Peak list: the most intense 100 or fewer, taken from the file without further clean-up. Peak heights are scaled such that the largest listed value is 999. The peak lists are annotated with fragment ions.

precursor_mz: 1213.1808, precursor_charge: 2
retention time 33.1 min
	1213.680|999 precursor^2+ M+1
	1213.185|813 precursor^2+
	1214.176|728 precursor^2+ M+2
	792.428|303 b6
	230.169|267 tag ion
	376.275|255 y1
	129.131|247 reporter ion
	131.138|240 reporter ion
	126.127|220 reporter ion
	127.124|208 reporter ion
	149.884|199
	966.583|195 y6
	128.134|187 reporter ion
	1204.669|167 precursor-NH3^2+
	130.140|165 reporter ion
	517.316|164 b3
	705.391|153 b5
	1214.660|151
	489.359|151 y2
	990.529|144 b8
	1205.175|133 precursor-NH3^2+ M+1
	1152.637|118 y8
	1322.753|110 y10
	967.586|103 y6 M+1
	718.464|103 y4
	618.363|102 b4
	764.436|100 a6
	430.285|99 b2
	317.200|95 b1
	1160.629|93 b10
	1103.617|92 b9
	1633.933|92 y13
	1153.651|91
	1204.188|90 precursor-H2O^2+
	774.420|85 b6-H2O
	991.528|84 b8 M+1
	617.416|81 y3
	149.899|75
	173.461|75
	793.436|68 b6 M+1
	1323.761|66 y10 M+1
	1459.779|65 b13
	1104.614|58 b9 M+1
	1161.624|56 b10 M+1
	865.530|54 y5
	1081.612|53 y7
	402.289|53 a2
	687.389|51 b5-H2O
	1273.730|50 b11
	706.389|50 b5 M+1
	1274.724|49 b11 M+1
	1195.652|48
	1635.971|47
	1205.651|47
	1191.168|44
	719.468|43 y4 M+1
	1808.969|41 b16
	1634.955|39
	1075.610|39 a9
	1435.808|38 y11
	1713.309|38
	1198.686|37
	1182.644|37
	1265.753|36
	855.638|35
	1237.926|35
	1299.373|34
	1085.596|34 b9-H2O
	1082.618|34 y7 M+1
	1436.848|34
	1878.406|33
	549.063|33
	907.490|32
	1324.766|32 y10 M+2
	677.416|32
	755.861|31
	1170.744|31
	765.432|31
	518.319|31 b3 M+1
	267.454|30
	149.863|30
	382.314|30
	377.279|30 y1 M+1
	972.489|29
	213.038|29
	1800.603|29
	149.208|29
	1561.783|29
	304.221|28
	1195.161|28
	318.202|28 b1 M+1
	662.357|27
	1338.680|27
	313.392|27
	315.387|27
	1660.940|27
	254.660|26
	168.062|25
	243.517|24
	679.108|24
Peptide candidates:
- (tmt)-SLSTSSPTLGLADTFTQLK(tmt) (99%)
PTMs: a TMT 6/10/11-plex tag on the N-terminus and a TMT 6/10/11-plex tag on K19
Calculated monoisotopic mass: 2424.3518 Da
Error: -1.9 ppm
Share of listed intensity explained: 82%
Backbone bonds with an ion: 17 of 18
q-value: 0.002
Specificity: one end was not made by the enzyme
Order not shown by the fragments: P7-T8

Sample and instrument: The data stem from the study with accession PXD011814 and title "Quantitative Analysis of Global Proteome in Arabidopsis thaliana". The sample was sourced from Arabidopsis thaliana. Sample details: material: seedling. The digesting enzyme was trypsin. Spectra from Q Exactive, fragmentation method HCD.